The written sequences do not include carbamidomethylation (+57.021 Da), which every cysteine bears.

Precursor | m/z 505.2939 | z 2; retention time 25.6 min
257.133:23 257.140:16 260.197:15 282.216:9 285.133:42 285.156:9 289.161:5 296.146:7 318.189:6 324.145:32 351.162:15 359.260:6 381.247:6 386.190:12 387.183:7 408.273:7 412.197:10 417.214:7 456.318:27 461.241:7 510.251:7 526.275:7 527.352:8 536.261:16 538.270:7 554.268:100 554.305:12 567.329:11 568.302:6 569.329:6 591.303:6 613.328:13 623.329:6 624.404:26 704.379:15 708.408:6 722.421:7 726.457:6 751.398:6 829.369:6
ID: HFTPAPVLK (firm, 99%)
Mods: none
Molecular formula: C49H76N12O11
Calculated monoisotopic mass: 1008.5757 Da
Precursor error: -2.4 ppm
Share of listed intensity explained: 51%
Bonds covered: 6 of 8
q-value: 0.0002
Observed mass: 1008.573 Da
Assignments: 260.20 [y2]; 359.26 [y3]; 456.32 [y4]; 527.35 [y5]; 624.40 [y6]; 285.13 [b2]; 554.27 [b5]; 536.26 [b5-H2O]; 257.14 [a2]; 526.28 [a5]; 381.25 [internal APVL]; 417.21 [internal FTPA]

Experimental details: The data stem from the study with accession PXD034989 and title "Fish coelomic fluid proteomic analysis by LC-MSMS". Digestion protease: trypsin. Acquisition was done on timsTOF Pro.